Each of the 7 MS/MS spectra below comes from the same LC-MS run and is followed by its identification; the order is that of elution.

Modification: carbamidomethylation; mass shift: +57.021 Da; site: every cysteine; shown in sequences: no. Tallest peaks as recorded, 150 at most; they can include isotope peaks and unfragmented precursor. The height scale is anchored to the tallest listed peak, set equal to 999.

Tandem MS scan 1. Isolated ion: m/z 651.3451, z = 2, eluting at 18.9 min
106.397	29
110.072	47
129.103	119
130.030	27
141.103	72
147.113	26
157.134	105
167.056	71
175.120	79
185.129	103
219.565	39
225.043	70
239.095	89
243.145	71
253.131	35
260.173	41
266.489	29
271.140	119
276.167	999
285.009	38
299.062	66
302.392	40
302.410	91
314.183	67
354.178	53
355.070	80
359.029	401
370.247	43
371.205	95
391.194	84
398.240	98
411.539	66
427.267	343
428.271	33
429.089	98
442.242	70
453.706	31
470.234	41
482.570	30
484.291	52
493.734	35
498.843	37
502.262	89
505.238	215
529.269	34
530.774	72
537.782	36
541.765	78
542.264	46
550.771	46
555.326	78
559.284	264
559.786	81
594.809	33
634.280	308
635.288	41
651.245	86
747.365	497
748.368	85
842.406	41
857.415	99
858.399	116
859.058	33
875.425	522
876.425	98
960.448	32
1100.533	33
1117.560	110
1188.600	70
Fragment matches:
ion	m/z
a2	157.13
y1	175.12
b2	185.13
y2	276.17
internal AK[GG]	314.18
internal K[GG]Q	371.21
y3	391.19
b3	427.27
b3 13C	428.27
internal AK[GG]Q	442.24
internal K[GG]QL	484.29
y4	505.24
y8-NH3 2+	550.77
b4	555.33
y8 2+	559.28
y8 2+ 13C	559.79
y9 2+	594.81
y5	634.28
y5 13C	635.29
y6	747.37
y6 13C	748.37
y7-H2O	857.42
y7-NH3	858.40
y7	875.43
y7 13C	876.43
y8-NH3	1100.53
y8	1117.56
y9	1188.60
Proposed peptide: IAK[GG]QLENDTR
Posterior probability: 99%
Modified residues: a diglycine remnant of ubiquitin on K3
Backbone bonds with an ion: 9 of 9
Precursor neutral mass: 1300.676 Da

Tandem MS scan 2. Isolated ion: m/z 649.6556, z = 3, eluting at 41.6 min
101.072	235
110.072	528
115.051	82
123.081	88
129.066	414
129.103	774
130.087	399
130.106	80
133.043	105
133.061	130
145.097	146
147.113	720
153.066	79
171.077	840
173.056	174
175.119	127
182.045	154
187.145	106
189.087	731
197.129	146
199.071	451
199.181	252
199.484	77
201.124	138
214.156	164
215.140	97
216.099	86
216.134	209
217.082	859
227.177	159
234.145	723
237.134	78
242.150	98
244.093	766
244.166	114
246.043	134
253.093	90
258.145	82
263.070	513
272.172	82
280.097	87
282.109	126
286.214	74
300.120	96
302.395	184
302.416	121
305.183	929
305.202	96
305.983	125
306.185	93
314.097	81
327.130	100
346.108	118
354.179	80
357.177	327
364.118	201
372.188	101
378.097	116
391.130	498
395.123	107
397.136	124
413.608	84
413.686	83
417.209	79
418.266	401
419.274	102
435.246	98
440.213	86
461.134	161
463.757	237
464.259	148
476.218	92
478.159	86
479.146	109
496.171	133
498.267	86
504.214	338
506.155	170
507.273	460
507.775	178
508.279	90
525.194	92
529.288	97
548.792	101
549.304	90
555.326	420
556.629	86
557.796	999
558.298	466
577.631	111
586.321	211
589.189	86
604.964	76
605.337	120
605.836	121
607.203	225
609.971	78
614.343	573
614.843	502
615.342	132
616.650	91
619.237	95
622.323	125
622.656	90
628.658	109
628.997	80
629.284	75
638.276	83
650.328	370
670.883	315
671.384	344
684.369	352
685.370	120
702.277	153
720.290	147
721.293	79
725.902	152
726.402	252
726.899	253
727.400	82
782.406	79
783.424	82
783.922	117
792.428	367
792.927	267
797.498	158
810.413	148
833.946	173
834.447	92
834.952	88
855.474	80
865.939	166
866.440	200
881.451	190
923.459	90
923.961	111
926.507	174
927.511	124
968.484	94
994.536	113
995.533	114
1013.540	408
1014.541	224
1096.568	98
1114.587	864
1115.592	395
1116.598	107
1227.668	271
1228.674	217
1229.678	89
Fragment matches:
ion	m/z
immonium Q	101.07
immonium H	110.07
y1-H2O	129.10
y1-NH3	130.09
y1-H2O 13C	130.11
y1	147.11
internal IT-CO	187.15
a2	189.09
internal IT-H2O	197.13
b2-H2O	199.07
internal II-CO	199.18
y4-NH3 2+	201.12
internal QI-CO	214.16
internal IT	215.14
internal DQ-CO	216.10
y2-H2O	216.13
b2	217.08
internal II	227.18
y2	234.15
internal QI	242.15
internal DQ	244.09
internal DM[Oxidation]	263.07
b3-CH4SO	300.12
y3	305.18
y3 13C	306.19
b3-H2O	346.11
internal K[GG]E-H2O	354.18
internal DQI	357.18
b3	364.12
internal K[GG]E	372.19
internal DM[Oxidation]D	378.10
internal M[Oxidation]DQ	391.13
y4	418.27
y4 13C	419.27
b4-H2O	461.13
y7 2+	463.76
y7 2+ 13C	464.26
b4	479.15
y8-H2O 2+	498.27
internal M[Oxidation]DQI	504.21
internal DM[Oxidation]DQ	506.16
y8 2+	507.27
y8 2+ 13C	507.78
y8 2+ 13C2	508.28
y9-H2O 2+	548.79
y5	555.33
y9 2+	557.80
y9 2+ 13C	558.30
y14 3+	577.63
b5-H2O	589.19
y10-H2O 2+	605.34
y10-H2O 2+ 13C	605.84
b5	607.20
y10 2+	614.34
y10 2+ 13C	614.84
y10 2+ 13C2	615.34
y11 2+	670.88
y11 2+ 13C	671.38
y6	684.37
y6 13C	685.37
b6-H2O	702.28
b6	720.29
b6 13C	721.29
y12-H2O 2+	725.90
y12-NH3 2+	726.40
y12-NH3 2+ 13C	726.90
y12-NH3 2+ 13C2	727.40
y13-H2O 2+	783.42
y13-H2O 2+ 13C	783.92
y13 2+	792.43
y13 2+ 13C	792.93
y14-CH4SO 2+	833.95
y14-CH4SO 2+ 13C	834.45
y14-CH4SO 2+ 13C2	834.95
y14 2+	865.94
y14 2+ 13C	866.44
y15 2+	923.46
y15 2+ 13C	923.96
y7	926.51
y7 13C	927.51
y8-H2O	995.53
y8	1013.54
y8 13C	1014.54
y9-H2O	1096.57
y9	1114.59
y9 13C	1115.59
y9 13C2	1116.60
y10	1227.67
y10 13C	1228.67
y10 13C2	1229.68
Proposed peptide: TDM[Oxidation]DQIITSK[GG]EHLASK
Posterior probability: 99%
Modified residues: oxidation on M3 and a diglycine remnant of ubiquitin on K10
Backbone bonds with an ion: 15 of 15
Precursor neutral mass: 1945.945 Da

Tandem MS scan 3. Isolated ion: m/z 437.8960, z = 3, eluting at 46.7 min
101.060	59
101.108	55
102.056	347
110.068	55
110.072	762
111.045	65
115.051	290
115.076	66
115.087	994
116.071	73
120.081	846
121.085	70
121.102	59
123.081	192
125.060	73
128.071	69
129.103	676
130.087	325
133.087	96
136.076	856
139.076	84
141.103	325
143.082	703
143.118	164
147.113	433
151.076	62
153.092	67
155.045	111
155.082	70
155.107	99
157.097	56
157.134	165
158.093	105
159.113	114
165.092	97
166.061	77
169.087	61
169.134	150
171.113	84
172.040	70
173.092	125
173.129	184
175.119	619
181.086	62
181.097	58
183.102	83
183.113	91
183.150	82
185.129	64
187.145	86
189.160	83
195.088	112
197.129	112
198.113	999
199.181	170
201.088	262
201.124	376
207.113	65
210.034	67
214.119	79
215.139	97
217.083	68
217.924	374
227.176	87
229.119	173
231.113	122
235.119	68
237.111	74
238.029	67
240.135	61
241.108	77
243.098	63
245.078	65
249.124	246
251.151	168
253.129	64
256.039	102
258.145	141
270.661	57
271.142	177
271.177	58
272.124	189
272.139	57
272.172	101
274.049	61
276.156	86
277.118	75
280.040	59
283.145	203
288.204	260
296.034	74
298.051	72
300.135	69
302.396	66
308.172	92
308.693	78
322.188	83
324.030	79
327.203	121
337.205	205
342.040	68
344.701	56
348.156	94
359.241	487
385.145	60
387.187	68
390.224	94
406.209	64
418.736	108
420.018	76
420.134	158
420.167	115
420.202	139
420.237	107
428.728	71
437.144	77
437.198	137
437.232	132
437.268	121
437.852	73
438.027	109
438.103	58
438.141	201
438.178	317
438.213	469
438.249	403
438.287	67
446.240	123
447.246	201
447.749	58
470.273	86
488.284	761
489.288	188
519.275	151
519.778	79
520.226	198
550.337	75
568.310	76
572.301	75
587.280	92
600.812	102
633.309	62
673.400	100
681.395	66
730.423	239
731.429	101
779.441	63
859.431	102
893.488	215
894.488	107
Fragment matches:
ion	m/z
immonium E	102.06
a2	115.09
immonium F	120.08
immonium F 13C	121.09
immonium Y	136.08
b2	143.08
y1-NH3	158.09
y1	175.12
y2-NH3	271.18
b3	272.12
y2	288.20
internal AEF	348.16
y3	359.24
y6 2+	447.25
y6 2+ 13C	447.75
y4-H2O	470.27
y4	488.28
y4 13C	489.29
y5	730.42
y5 13C	731.43
y6	893.49
y6 13C	894.49
Proposed peptide: AAEFYK[GG]EALR
Posterior probability: 99%
Modified residues: a diglycine remnant of ubiquitin on K6
Backbone bonds with an ion: 8 of 9
Precursor neutral mass: 1310.666 Da

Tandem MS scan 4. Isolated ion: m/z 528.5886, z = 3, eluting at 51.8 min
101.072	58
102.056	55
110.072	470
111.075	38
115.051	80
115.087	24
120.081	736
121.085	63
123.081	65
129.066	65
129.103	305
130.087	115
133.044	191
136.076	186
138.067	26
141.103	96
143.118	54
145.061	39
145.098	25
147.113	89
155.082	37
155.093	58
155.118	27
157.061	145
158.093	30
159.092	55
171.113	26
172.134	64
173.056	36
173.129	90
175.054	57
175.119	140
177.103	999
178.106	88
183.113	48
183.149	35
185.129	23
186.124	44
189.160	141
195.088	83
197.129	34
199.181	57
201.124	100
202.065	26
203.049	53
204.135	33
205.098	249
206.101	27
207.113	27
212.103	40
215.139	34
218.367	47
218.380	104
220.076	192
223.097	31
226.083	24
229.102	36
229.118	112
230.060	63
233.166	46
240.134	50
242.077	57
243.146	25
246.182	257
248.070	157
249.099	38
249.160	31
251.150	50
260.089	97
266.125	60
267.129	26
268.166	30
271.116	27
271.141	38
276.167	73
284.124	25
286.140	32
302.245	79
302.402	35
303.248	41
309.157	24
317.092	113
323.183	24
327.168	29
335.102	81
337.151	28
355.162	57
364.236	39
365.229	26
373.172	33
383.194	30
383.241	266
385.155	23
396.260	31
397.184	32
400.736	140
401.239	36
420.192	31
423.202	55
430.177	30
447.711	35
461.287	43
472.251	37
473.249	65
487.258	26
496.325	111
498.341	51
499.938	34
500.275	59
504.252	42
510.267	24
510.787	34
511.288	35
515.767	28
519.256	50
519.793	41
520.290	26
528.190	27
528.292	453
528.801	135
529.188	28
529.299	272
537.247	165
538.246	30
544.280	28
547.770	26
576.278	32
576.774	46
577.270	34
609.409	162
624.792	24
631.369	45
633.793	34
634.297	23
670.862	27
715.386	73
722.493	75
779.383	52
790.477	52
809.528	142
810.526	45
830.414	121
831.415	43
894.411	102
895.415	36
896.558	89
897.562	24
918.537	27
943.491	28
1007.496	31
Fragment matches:
ion	m/z
immonium F	120.08
immonium F 13C	121.09
y1-NH3	158.09
y1	175.12
a2	177.10
a2 13C	178.11
b2	205.10
b2 13C	206.10
y3 2+	212.10
internal DGS-H2O	242.08
internal DGS	260.09
y2	276.17
internal LDG	286.14
internal LDGS	373.17
y3	423.20
y6 2+	447.71
y7-CH4SO 2+	472.25
y4-CH4SO	473.25
y7 2+	504.25
y8-CH4SO 2+	515.77
y4	537.25
y4 13C	538.25
y9-CH4SO 2+	544.28
y8 2+	547.77
y9 2+	576.28
y10-H2O 2+	624.79
y10 2+	633.79
y10 2+ 13C	634.30
y5-CH4SO	715.39
y5	779.38
y6-CH4SO	830.41
y6-CH4SO 13C	831.42
y6	894.41
y6 13C	895.42
y7-CH4SO	943.49
y7	1007.50
Proposed peptide: GFLDGSLDK[GG]NM[Oxidation]TR
Posterior probability: 99%
Modified residues: a diglycine remnant of ubiquitin on K9 and oxidation on M11
Backbone bonds with an ion: 11 of 12
Precursor neutral mass: 1582.744 Da

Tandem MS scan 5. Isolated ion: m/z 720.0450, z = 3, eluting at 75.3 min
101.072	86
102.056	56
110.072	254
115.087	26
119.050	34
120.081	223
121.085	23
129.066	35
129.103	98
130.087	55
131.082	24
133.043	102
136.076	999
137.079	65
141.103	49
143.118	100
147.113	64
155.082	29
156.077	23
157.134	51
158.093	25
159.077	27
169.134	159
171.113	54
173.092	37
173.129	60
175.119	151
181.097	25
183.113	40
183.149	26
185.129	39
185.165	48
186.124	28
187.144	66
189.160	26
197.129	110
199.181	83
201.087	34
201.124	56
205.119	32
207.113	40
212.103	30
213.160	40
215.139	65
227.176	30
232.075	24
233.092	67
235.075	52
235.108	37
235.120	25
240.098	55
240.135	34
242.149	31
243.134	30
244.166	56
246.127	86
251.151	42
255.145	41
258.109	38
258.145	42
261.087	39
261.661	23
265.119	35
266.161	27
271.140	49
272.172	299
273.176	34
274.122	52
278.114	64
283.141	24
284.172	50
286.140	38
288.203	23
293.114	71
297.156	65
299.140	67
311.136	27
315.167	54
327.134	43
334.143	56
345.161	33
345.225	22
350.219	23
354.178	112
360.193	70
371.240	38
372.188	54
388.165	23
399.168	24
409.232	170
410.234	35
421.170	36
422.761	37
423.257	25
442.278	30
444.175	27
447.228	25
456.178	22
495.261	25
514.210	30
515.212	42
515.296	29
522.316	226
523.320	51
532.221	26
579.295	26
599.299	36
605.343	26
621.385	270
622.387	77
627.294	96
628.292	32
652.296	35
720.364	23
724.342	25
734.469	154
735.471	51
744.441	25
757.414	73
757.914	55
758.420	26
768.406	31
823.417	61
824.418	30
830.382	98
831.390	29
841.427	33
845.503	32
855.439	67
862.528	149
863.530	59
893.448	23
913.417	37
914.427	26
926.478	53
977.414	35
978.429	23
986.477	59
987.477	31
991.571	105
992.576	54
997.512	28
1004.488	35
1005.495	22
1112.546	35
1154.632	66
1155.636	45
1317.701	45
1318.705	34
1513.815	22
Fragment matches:
ion	m/z
immonium Q	101.07
a1	102.06
immonium H	110.07
immonium C(cam)	133.04
immonium Y	136.08
immonium Y 13C	137.08
y1-NH3	158.09
internal PV-CO	169.13
y1	175.12
internal LV-CO	185.17
internal PV	197.13
y3 2+	205.12
internal LV	213.16
internal HP	235.12
internal EQ-H2O	240.10
internal QL	242.15
internal CL-CO	246.13
internal LH	251.15
y2-NH3	255.15
internal EQ	258.11
y4 2+	261.66
internal YE-CO	265.12
y2	272.17
y2 13C	273.18
internal CL	274.12
internal YE	293.11
internal YY-CO	299.14
internal YY	327.13
internal VLH	350.22
b2-H2O	354.18
internal PVY	360.19
b2	372.19
y3	409.23
y3 13C	410.23
internal YEQ	421.17
internal YYE	456.18
b3-H2O	514.21
y4	522.32
y4 13C	523.32
b3	532.22
y5	621.39
y5 13C	622.39
b4-H2O	627.29
b4-H2O 13C	628.29
internal PVYYE	652.30
b5-H2O	724.34
y6	734.47
y6 13C	735.47
y12 2+	757.41
y12 2+ 13C	757.91
y12 2+ 13C2	758.42
b6-H2O	823.42
b6-H2O 13C	824.42
b6	841.43
y7-NH3	845.50
y7	862.53
y7 13C	863.53
b7-H2O	986.48
b7-H2O 13C	987.48
y8	991.57
y8 13C	992.58
b7	1004.49
b7 13C	1005.50
y9	1154.63
y9 13C	1155.64
y10	1317.70
y10 13C	1318.71
y12	1513.82
Proposed peptide: EK[GG]CLPVYYEQLVLHPR
Posterior probability: 99%
Modified residues: a diglycine remnant of ubiquitin on K2
Backbone bonds with an ion: 13 of 15
Precursor neutral mass: 2157.113 Da

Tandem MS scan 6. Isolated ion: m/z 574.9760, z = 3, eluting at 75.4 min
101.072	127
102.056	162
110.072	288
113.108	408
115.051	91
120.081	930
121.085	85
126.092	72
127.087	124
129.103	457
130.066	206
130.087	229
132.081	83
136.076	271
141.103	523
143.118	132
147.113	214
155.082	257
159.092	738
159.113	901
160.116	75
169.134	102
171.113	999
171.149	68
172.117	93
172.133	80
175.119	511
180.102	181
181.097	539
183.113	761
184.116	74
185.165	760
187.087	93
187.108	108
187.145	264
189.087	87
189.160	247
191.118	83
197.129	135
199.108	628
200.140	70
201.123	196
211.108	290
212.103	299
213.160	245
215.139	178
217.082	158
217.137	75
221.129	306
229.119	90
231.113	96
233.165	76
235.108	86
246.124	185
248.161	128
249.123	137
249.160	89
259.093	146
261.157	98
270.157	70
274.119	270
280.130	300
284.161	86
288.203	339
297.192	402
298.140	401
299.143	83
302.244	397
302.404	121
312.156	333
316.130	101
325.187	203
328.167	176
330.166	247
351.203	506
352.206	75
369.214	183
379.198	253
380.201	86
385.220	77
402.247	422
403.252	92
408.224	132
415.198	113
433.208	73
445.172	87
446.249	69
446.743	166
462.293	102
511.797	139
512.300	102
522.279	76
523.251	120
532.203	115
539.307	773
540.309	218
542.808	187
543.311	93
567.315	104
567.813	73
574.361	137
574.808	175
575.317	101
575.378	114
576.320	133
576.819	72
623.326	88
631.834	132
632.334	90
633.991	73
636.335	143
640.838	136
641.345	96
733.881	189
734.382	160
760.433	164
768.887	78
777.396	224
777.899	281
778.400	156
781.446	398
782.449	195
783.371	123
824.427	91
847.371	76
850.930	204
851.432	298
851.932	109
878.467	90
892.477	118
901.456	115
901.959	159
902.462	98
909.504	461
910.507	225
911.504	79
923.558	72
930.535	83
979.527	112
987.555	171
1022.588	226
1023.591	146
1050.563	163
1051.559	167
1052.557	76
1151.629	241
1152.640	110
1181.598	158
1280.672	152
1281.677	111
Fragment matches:
ion	m/z
immonium F	120.08
immonium F 13C	121.09
y1-H2O	129.10
y1-NH3	130.09
y1	147.11
a2	185.17
b2	213.16
y2	261.16
y3	408.22
y4	523.25
y5	636.34
y6	878.47
y7	979.53
y8	1050.56
y8 13C	1051.56
y8 13C2	1052.56
y9	1181.60
Proposed peptide: VLDTIMATK[GG]LDFNK
Posterior probability: 90%
Modified residues: a diglycine remnant of ubiquitin on K9
Backbone bonds with an ion: 10 of 13
Precursor neutral mass: 1721.906 Da

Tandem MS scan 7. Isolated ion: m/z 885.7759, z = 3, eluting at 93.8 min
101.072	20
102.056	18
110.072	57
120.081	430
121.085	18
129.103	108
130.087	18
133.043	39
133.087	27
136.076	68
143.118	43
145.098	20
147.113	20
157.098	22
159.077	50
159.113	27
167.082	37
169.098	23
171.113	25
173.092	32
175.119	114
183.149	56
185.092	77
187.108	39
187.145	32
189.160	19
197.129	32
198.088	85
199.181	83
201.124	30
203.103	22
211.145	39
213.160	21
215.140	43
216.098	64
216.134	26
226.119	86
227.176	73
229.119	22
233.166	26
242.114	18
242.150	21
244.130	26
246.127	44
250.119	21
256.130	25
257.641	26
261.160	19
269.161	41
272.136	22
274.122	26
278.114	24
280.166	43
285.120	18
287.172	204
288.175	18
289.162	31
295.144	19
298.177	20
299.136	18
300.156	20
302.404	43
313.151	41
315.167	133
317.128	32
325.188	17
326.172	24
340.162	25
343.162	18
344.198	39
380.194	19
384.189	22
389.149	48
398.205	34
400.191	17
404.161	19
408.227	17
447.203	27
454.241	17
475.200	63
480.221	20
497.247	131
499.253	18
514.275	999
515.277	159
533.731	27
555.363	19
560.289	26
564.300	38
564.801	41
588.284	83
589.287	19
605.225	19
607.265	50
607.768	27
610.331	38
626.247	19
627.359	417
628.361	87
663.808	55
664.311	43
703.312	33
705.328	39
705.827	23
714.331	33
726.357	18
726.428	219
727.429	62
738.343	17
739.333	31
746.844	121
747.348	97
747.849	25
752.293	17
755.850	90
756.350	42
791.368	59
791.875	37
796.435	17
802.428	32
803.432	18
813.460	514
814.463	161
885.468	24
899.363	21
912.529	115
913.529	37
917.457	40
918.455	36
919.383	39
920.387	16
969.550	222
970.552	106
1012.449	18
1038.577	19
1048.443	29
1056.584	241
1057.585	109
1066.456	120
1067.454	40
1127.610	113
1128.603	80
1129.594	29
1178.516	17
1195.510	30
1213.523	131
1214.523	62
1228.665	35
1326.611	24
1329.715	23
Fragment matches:
ion	m/z
immonium Q	101.07
immonium E	102.06
immonium F	120.08
immonium F 13C	121.09
internal GV-CO	129.10
immonium C(cam)	133.04
internal TA-CO	145.10
internal GV	157.10
b2	159.08
internal VS-CO	159.11
internal VS-H2O	169.10
internal TA	173.09
y1	175.12
internal LP-CO	183.15
internal TT-H2O	185.09
internal VS	187.11
internal LT-CO	187.15
internal LT-H2O	197.13
b3-H2O	198.09
internal ID-CO	201.12
internal TT	203.10
internal LP	211.15
internal VL	213.16
internal LT	215.14
b3	216.10
internal PQ	226.12
internal ID	229.12
internal FL-CO	233.17
internal SGV	244.13
internal CI-CO	246.13
y4 2+	257.64
internal FL	261.16
y2-NH3	272.14
internal CI	274.12
a4	287.17
a4 13C	288.18
y2	289.16
internal FF	295.14
b4	315.17
internal GVC	317.13
internal PQN	340.16
internal CID	389.15
y3-NH3	400.19
internal SGVC	404.16
internal FFL	408.23
a5	447.20
b5	475.20
y4-NH3	497.25
y4	514.28
y4 13C	515.28
a6	560.29
b6	588.28
b6 13C	589.29
y5-NH3	610.33
y5	627.36
y5 13C	628.36
b7	703.31
y6	726.43
y6 13C	727.43
y7-NH3	796.44
y7	813.46
y7 13C	814.46
y8	912.53
y8 13C	913.53
b9	919.38
b9 13C	920.39
y9	969.55
y9 13C	970.55
y10-H2O	1038.58
b10-H2O	1048.44
y10	1056.58
y10 13C	1057.59
b10	1066.46
b10 13C	1067.45
y11	1127.61
b11-H2O	1195.51
b11	1213.52
b11 13C	1214.52
y12	1228.67
b12	1326.61
y13	1329.72
Proposed peptide: ASGVCIDSEFFLTTASGVSVLPQNR
Posterior probability: 99%
Modified residues: only the fixed ones
Backbone bonds with an ion: 21 of 24
Precursor neutral mass: 2654.306 Da

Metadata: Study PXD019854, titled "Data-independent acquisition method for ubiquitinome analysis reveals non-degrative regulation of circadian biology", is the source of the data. Taxon: Homo sapiens. Experimental condition: strain: U2OS; material: cells; treatment: MG132 (proteasome inhibitor); dose: 10 µM; time: 4 h; medium: DMEM with 10% fetal bovine serum; extract: diGly (K-ε-GG) antibody enrichment; fraction: pool P1. The digestion used trypsin. MS instrument: Q Exactive | fragmentation: HCD.